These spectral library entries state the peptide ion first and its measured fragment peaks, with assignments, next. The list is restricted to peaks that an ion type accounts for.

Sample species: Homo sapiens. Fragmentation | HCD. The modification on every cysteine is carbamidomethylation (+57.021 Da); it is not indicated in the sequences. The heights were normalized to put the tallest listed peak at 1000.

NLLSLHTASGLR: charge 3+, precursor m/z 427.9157
110.072 / 419 imm. H
158.093 / 49 y1-NH3
173.129 / 122 internal LS-CO
175.120 / 193 y1
183.114 / 351 internal LS-H2O
200.140 / 929 a2
201.124 / 70 internal LS
228.135 / 130 b2
239.115 / 96 internal HT
251.151 / 157 internal LH
320.173 / 100 internal SLH-H2O
338.183 / 65 internal SLH
345.226 / 79 y3
362.200 / 820 y7-H2O 2+
371.205 / 411 y7 2+
418.742 / 186 y8-H2O 2+
432.258 / 319 y4
462.258 / 167 y9-H2O 2+
471.264 / 181 y9 2+
503.296 / 491 y5
518.802 / 150 y10-H2O 2+
527.806 / 163 y10 2+
586.332 / 102 y6-H2O
604.344 / 1000 y6
723.392 / 138 y7-H2O
741.402 / 376 y7
854.488 / 65 y8
Certainty: 0.99

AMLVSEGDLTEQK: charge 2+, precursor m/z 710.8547
102.055 / 114 imm. E
129.102 / 135 y1-H2O
147.113 / 162 y1
159.076 / 132 internal EG-CO
175.090 / 349 a2
185.165 / 276 internal LV-CO
187.071 / 109 internal EG
203.085 / 887 b2
213.159 / 119 internal LV
258.145 / 112 y2-NH3
275.171 / 130 y2
316.170 / 620 b3
386.203 / 94 y3-H2O
404.215 / 94 y3
505.261 / 129 y4
618.338 / 137 y5
790.389 / 301 y7
919.442 / 171 y8
1006.469 / 1000 y9
1105.534 / 404 y10
1218.609 / 137 y11
Certainty: 0.99

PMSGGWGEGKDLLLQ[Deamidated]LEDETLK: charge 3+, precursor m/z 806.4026
129.102 / 272 y1-H2O
130.086 / 91 y1-NH3
147.113 / 196 y1
159.092 / 112 imm. W
199.181 / 218 internal LL-CO
201.106 / 584 a2
227.175 / 108 internal LL
229.101 / 425 b2
260.197 / 108 y2
316.133 / 255 b3
361.246 / 104 y3
490.288 / 280 y4
605.319 / 365 y5
734.356 / 728 y6
802.319 / 347 b8
842.426 / 95 b16 2+
847.444 / 1000 y7
958.482 / 203 y8-H2O
976.483 / 875 y8
1089.565 / 981 y9
1095.060 / 386 y20 2+
1202.647 / 299 y10
1328.641 / 110 b13
Certainty: 0.99

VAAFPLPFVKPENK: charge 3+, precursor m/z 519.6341
120.081 / 505 imm. F
129.102 / 147 y1-H2O
143.118 / 557 a2
147.113 / 90 y1
171.113 / 727 b2
183.149 / 548 internal PL-CO
191.116 / 176 internal AF-CO
211.144 / 272 internal PL
217.134 / 162 internal FP-CO
219.113 / 106 internal AF
242.150 / 317 b3
245.129 / 259 internal FP
261.156 / 130 y2
316.166 / 123 internal AFP
344.197 / 147 internal PFV
358.212 / 66 internal FPL
471.263 / 58 y8-NH3 2+
472.293 / 81 internal PFVK
479.772 / 1000 y8 2+
487.251 / 341 y4
536.315 / 85 y9 2+
584.840 / 208 y10 2+
615.345 / 122 y5
658.373 / 91 y11 2+
714.417 / 137 y6
861.484 / 75 y7
958.536 / 747 y8
1168.672 / 111 y10
Certainty: 0.99